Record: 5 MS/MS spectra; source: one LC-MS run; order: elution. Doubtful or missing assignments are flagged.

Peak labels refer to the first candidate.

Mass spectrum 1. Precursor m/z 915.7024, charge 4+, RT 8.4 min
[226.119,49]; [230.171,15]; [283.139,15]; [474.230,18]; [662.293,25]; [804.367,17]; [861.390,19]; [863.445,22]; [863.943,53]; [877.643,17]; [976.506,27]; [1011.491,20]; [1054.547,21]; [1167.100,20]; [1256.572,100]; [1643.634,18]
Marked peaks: no ion series assigned
Top hit: unassigned

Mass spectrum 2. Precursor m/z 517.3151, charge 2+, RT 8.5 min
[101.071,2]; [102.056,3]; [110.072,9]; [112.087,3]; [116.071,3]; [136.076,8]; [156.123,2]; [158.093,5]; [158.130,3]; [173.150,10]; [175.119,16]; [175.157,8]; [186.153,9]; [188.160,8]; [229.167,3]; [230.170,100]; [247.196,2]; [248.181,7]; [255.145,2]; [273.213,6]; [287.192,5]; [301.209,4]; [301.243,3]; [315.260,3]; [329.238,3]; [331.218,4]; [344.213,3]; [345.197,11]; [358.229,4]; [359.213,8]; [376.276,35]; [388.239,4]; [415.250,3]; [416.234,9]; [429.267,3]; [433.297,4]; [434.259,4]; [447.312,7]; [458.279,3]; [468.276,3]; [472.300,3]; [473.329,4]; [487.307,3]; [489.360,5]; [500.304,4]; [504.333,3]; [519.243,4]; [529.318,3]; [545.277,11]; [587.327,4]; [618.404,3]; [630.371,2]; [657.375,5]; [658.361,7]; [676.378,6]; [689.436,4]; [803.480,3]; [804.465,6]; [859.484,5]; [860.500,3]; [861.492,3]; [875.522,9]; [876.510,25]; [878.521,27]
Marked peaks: no ion series assigned
Top hit: unknown

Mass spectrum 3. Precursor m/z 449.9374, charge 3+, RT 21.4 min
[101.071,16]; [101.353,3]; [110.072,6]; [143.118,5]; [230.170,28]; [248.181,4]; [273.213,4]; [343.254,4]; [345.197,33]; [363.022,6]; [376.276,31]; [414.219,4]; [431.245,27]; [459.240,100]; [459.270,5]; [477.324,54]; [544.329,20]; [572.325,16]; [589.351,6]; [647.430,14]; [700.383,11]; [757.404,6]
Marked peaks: 101.071 (immonium Q) | 230.170 (tag ion) | 345.197 (b1) | 376.276 (y1) | 431.245 (a2) | 459.240 (b2) | 477.324 (y2) | 544.329 (a3) | 572.325 (b3) | 647.430 (y4) | 700.383 (b4) | 757.404 (b5)
Top hit: (tmt)-DNIQGITK(tmt) isolated at M+1
Match probability: 90%
Mods: a TMT 6/10/11-plex tag on the N-terminus and a TMT 6/10/11-plex tag on K8; Explained intensity: 89%; Backbone bonds with an ion: 7 of 7

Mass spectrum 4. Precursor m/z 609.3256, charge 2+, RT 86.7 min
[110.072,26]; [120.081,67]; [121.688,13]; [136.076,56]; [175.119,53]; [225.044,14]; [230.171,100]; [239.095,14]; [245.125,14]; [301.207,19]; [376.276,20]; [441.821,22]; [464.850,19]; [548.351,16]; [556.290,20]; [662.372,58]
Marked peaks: 120.081 (immonium F) | 175.119 (y1) | 230.171 (tag ion) | 245.125 (y2-NH3) | 301.207 (b1) | 556.290 (y4) | 662.372 (b4)
Top hit: (tmt)-AFVDFFSR
Match probability: 65%

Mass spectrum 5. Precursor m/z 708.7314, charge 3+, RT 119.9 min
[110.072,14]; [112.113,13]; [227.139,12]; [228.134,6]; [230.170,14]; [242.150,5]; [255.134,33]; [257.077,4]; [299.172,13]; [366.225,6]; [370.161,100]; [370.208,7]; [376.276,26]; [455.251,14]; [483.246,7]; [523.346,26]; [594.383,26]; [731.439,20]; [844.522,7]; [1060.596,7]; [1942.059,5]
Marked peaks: 230.170 (tag ion) | 376.276 (y1) | 455.251 (y6²⁺) | 523.346 (y2) | 731.439 (b4) | 844.522 (b5)
Top hit: (tmt)-LLQM(ox)IEELNGTNFK(tmt)
Match probability: 75%

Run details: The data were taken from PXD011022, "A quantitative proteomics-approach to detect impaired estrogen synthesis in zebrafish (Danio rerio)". Organism: Danio rerio. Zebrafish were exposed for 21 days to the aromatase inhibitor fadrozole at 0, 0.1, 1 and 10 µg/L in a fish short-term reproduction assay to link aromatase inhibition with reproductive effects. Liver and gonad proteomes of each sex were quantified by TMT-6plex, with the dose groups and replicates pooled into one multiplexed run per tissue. Tissue homogenized in urea/thiourea/CHAPS/TEAB; TCEP reduction, iodoacetamide alkylation, overnight trypsin digestion; TMT-6plex labelling and pooling; nanoLC gradient 5–95% acetonitrile, data-dependent acquisition on Q Exactive. The sample: material: testis; time: 21 days exposure. The digest was prepared with trypsin. Mass spectrometer: Q Exactive.